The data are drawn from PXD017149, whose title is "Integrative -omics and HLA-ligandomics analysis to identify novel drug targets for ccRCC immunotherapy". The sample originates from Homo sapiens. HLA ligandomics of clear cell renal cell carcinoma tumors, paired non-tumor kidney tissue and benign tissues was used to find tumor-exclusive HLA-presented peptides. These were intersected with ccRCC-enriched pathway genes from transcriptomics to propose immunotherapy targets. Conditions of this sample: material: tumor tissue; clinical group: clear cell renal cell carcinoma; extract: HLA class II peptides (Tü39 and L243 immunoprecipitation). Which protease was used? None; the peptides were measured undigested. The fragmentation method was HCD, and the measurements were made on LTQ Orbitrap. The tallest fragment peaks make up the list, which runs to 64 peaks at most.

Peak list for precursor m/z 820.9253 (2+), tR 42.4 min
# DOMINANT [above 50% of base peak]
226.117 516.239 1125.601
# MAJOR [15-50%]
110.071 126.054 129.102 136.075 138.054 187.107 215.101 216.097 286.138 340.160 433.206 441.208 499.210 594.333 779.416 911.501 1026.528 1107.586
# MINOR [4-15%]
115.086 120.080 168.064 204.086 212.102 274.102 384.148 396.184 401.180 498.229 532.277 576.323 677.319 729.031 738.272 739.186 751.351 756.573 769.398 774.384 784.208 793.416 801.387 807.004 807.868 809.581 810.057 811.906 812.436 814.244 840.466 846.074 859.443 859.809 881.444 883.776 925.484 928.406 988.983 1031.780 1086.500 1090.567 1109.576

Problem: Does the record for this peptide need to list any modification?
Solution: No reportable modification.

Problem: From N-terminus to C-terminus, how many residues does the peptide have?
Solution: 15 amino acid residues.

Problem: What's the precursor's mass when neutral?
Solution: 1639.836 Da, calculated as (m/z − 1.00728) × 2.

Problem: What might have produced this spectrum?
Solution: DVAFVKHQTVPQNTG (99%)

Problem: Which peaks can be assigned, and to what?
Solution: immonium H at 110.071; immonium F at 120.080; a2 at 187.107; b2 at 215.101; internal NT at 216.097; internal PQ at 226.117; y3-NH3 at 274.102; b3 at 286.138; internal PQN at 340.160; y4-H2O at 401.180; b4 at 433.206; internal PQNT at 441.208; y5-H2O at 498.229; y5-NH3 at 499.210; y5 at 516.239; b5 at 532.277; b7-H2O at 779.416; b8 at 925.484; b9 at 1026.528; b10-H2O at 1107.586; b10 at 1125.601

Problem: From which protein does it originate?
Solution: Serotransferrin (TF, P02787), residues 548 to 562.

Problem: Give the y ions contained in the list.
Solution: y5.

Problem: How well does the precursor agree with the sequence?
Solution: The deviation from the calculated m/z of 820.9232 is +2.6 ppm.